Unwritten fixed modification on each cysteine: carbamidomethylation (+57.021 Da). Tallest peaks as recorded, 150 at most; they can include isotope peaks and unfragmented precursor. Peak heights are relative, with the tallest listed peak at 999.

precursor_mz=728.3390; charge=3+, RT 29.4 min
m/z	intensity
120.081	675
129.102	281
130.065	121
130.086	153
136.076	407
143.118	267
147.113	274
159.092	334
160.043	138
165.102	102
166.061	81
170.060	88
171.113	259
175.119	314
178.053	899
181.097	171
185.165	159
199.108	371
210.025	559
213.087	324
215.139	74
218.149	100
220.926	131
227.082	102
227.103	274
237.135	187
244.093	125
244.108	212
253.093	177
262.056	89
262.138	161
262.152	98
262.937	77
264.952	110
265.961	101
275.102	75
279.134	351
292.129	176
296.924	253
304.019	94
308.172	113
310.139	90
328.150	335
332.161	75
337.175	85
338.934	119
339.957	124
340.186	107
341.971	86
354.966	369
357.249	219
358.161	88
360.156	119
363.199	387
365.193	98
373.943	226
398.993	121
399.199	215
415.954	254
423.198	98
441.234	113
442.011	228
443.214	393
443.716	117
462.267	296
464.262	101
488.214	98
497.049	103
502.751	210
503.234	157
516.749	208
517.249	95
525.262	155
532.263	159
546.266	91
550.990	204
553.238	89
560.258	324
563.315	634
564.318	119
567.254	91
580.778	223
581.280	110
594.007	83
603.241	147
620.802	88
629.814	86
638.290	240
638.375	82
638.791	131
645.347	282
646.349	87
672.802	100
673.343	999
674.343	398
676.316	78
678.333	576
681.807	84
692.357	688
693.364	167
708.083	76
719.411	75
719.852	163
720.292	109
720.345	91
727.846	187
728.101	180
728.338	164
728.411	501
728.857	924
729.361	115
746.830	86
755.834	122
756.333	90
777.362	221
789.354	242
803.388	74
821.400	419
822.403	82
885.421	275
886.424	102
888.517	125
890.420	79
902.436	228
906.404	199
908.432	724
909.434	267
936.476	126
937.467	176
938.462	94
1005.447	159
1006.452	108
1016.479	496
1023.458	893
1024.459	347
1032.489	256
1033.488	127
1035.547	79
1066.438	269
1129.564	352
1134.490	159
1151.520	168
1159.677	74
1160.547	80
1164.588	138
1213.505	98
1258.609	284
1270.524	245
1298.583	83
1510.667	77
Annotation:
F immonium	120.081
a2	143.118
b2	171.113
y1	175.119
y2	262.152
b3	308.172
b6^2+	337.175
internal-PDF	360.156
y3	363.199
b4	423.198
b8^2+	443.214
b8^2+ isotope	443.716
y4	462.267
internal-PDFQ	488.214
internal-IHDH	503.234
b9^2+	516.749
b9^2+ isotope	517.249
a5	532.263
b5	560.258
y5	563.315
y5 isotope	564.318
y10-H2O^2+	567.254
b10^2+	580.778
b10^2+ isotope	581.280
internal-PDFQD	603.241
b11^2+	638.290
b11^2+ isotope	638.791
a6	645.347
a6 isotope	646.349
b12-H2O^2+	672.802
b6	673.343
b6 isotope	674.343
b12^2+	681.807
y6	692.357
y6 isotope	693.364
precursor^3+	728.338
y13-H2O^2+	746.830
y13^2+	755.834
y13^2+ isotope	756.333
y7-H2O	803.388
y7	821.400
y7 isotope	822.403
b8	885.421
b8 isotope	886.424
y8-H2O	890.420
y8	908.432
y8 isotope	909.434
y9-H2O	1005.447
y9-H2O isotope	1006.452
y9	1023.458
y9 isotope	1024.459
b9	1032.489
b9 isotope	1033.488
y10-NH3	1134.490
y10	1151.520
b10	1160.547
y11	1298.583
y13	1510.667
Putative IDs:
* GIHDHLPDFQDSEETVTSR | 99%
PTMs: none | Molecular formula: C92H139N27O35 | Explained intensity: 43% | Source protein: Cytoplasmic polyadenylation element-binding protein 1 (CPEB1, Q9BZB8) | Protein positions: 57-75 | Precursor neutral mass: 2181.995 Da

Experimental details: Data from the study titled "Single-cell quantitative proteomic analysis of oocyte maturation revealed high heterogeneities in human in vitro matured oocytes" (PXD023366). The sample analysed here came from Homo sapiens. Single oocytes lysed in RapiGest, reduced with DTT, alkylated with iodoacetamide, digested with trypsin, desalted on StageTips; label-free LC-MS/MS on a Q Exactive HF. Sample conditions: material: oocyte (single cell); time: germinal vesicle stage; treatment: none (immature). The digesting enzyme was trypsin. The spectra come from Q Exactive HF, and fragmentation was by HCD.